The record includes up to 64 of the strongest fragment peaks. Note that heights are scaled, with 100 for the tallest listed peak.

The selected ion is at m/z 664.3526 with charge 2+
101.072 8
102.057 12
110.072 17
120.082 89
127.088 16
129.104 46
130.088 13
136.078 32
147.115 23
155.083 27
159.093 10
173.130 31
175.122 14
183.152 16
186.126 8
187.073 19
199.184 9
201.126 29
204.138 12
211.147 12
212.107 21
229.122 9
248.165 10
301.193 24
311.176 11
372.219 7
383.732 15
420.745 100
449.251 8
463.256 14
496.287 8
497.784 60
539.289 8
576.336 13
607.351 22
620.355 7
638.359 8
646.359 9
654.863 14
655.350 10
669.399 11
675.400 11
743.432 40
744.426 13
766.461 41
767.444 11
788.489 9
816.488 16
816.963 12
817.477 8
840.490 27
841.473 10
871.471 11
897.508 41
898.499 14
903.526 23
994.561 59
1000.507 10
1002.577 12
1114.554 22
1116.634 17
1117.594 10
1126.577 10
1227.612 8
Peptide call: EGFPGPPGFIGPR
Assignment confidence: confident
Molecular formula: C63H90N16O16 | Calculated mass: 1326.6721 Da | Bonds covered: 6 of 12 | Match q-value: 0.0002 | Protein match: Collagen alpha-2(IV) chain (COL4A2, P08572) | Organism: Homo sapiens | Observed mass: 1326.691 Da
Annotation: 175.122 -> y1, 743.432 -> y7, 372.219 -> y7^2, 840.490 -> y8, 420.745 -> y8^2, 897.508 -> y9, 449.251 -> y9^2, 994.561 -> y10, 497.784 -> y10^2, 187.073 -> b2, 102.057 -> a1, 655.350 -> precursor-H2O^2, 120.082 -> immonium F

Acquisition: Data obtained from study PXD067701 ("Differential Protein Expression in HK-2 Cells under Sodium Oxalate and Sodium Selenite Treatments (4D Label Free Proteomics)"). Sample from Homo sapiens. Conditions of this sample: strain: HK-2; material: cells; treatment: sodium oxalate. Protease used: trypsin. The mass spectrometer used was Q Exactive, with HCD as the fragmentation method.